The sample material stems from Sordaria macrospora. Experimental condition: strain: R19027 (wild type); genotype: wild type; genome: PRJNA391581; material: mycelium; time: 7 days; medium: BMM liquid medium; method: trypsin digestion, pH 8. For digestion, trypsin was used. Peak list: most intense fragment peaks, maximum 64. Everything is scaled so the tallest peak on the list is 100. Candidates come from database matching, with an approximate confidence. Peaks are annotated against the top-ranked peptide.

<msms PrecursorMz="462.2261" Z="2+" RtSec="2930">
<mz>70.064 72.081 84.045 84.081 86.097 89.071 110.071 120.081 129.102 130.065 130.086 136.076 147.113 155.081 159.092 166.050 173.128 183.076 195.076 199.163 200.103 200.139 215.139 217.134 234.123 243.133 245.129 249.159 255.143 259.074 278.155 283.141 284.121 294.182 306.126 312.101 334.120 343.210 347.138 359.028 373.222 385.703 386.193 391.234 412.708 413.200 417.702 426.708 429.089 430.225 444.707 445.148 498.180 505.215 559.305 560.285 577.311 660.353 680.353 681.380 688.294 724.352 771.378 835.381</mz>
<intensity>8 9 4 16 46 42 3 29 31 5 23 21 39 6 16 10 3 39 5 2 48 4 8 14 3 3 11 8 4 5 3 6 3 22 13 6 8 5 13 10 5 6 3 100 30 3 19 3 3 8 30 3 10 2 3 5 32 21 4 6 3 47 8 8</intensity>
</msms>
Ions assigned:
147.113  y1
294.182  y2
391.234  y3
577.311  y4
724.352  y5
426.708  y6++
200.103  b2
347.138  b3
129.102  y1-H2O
130.086  y1-NH3
373.222  y3-H2O
559.305  y4-H2O
560.285  y4-NH3
660.353  y5-CH4SO
835.381  y6-NH3
183.076  b2-NH3
283.141  b3-CH4SO
430.225  prec-CH4SO++
217.134  PF-CO internal
245.129  PF internal
306.126  M(+15.99)W-CO internal
334.120  M(+15.99)W internal
70.064  imm P
84.045  imm Q-NH3
84.081  imm K-NH3
120.081  imm F
159.092  imm W
ID: AQM(+15.99)WPFK (99%)
PTMs: oxidation on M3; Chemical formula: C44H62N10O10S; Intensity explained: 63%; Cleavages seen: 6 of 6; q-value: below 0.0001; Species: Sordaria macrospora; Neutral mass: 922.438 Da